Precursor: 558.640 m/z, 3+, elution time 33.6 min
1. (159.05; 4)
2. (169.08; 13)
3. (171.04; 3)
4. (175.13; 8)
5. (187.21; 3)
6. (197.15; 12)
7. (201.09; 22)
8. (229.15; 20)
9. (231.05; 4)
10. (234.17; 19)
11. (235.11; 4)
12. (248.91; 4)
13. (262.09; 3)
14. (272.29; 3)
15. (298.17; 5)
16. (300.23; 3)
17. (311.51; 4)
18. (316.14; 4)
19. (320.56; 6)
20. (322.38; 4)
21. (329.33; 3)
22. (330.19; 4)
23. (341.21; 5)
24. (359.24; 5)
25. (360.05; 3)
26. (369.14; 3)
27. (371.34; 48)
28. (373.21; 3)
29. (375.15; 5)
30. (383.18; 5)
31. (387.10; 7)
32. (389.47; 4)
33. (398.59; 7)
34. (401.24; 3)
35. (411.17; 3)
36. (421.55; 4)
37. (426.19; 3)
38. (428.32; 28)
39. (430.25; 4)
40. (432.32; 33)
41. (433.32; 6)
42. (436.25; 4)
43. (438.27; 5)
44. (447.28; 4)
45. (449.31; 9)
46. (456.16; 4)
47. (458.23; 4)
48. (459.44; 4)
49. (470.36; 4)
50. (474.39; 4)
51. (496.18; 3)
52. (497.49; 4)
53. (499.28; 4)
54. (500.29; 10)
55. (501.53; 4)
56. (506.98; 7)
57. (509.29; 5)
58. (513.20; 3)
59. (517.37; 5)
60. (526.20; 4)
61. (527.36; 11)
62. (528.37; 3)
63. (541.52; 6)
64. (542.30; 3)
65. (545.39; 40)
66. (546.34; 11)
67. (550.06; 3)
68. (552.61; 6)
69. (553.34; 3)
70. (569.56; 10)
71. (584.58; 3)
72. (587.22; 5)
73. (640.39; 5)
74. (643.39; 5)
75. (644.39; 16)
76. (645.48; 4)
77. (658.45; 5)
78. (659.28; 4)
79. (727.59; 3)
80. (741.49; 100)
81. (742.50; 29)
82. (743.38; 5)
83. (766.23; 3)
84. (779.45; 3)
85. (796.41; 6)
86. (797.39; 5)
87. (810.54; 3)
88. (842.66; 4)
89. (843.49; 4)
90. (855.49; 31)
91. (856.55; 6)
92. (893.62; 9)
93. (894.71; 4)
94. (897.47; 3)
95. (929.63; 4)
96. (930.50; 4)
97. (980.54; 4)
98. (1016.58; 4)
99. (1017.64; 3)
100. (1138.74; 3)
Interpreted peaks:
175.13 → y1
201.09 → a2
229.15 → b2
298.17 → b3-H2O
316.14 → b3
371.34 → y7^2
432.32 → y4
433.32 → y4 M+1
500.29 → b5
527.36 → y5-H2O
545.39 → y5
546.34 → y5 M+1
640.39 → b7-H2O
644.39 → y6
645.48 → y6 M+1
658.45 → b7
741.49 → y7
742.50 → y7 M+1
929.63 → y9
1016.58 → y10
1017.64 → y10 M+1
Likeliest peptide: VESALSASSTPVIGTVR (prob. 99%)
Mods: none
Intensity explained: 48%
Cleavages seen: 10 of 16
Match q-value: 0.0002
Source protein: Uncharacterized protein (Ccel_0835, B8I8H9)
Location: 124-140
Species: Ruminiclostridium cellulolyticum
Neutral mass: 1672.898 Da
Stretches of unproven order: V1-E2, A4-L5, S6-A7, S9-T10, G14-V16

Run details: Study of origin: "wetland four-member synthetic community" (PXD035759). Experimental condition: organism: Ruminiclostridium cellulolyticum + Desulfovibrio vulgaris + Methanospirillum hungatei + Methanosaeta concilii; strain: H10 + Hildenborough + JF-1 + GP6; material: cells (quad-culture cell pellet); medium: modified VM medium with 10 g/L cellulose. Enzyme used for proteolysis: trypsin. Note that the data were acquired on LTQ Orbitrap Elite with HCD fragmentation. Fragment masses are of low resolution, good to about 0.5 m/z.